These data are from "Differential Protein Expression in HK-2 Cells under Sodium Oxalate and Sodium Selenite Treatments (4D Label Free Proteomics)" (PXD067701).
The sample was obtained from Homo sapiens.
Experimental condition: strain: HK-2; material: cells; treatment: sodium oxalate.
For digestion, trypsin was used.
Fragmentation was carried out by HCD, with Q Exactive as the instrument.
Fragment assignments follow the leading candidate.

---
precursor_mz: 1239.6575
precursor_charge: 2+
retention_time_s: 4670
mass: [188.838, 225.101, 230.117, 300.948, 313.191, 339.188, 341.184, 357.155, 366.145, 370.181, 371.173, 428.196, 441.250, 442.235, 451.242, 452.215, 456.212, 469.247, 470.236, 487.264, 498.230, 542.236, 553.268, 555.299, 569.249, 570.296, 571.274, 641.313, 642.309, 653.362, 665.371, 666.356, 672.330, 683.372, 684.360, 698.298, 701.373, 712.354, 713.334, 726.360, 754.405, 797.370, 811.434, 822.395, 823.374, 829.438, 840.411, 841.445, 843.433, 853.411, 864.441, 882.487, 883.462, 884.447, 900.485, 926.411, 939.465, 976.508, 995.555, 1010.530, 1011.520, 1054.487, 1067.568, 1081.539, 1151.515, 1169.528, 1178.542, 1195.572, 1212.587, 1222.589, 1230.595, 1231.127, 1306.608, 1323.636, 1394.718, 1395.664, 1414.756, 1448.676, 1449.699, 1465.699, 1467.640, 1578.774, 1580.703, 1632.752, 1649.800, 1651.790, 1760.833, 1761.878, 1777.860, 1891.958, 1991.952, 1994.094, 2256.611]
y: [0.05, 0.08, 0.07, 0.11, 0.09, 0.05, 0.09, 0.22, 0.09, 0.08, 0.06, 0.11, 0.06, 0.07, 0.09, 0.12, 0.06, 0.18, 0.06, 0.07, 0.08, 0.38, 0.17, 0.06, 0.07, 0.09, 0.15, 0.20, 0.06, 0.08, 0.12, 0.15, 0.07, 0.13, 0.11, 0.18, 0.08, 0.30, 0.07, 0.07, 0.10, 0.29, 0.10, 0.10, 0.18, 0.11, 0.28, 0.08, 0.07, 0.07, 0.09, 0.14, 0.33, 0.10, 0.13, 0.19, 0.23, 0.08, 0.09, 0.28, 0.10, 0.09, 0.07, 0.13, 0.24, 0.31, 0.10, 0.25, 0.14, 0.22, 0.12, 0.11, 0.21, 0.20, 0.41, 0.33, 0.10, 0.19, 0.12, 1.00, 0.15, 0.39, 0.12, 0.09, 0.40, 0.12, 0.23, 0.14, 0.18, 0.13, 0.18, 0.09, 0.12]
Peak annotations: 357.155 (y3), 428.196 (y4), 542.236 (y5), 840.411 (y8), 939.465 (y9), 1081.539 (y11), 1195.572 (y12), 1323.636 (y13), 1465.699 (y15), 1578.774 (y16), 1777.860 (y18), 230.117 (b2), 701.373 (b7), 829.438 (b8), 900.485 (b9), 822.395 (y8-H2O), 823.374 (y8-NH3), 1178.542 (y12-NH3), 1306.608 (y13-NH3), 1448.676 (y15-NH3), 1760.833 (y18-NH3), 469.247 (b5-H2O), 570.296 (b6-H2O), 571.274 (b6-NH3), 683.372 (b7-H2O), 684.360 (b7-NH3), 811.434 (b8-H2O), 883.462 (b9-NH3), 995.555 (b10-H2O), 1067.568 (b11-NH3), 1231.127 (prec-NH3^2)
Best hit: QTASVTLQAIAAQNAAVQAVNAHSN (confidence 99%)
PTMs: none
Calculated monoisotopic mass: 2477.2623 Da
Precursor error: +15.4 ppm
Source protein: MICOS complex subunit MIC60 (IMMT, Q16891)
Protein positions: 230-254
Protein's organism: Homo sapiens
Precursor neutral mass: 2477.300 Da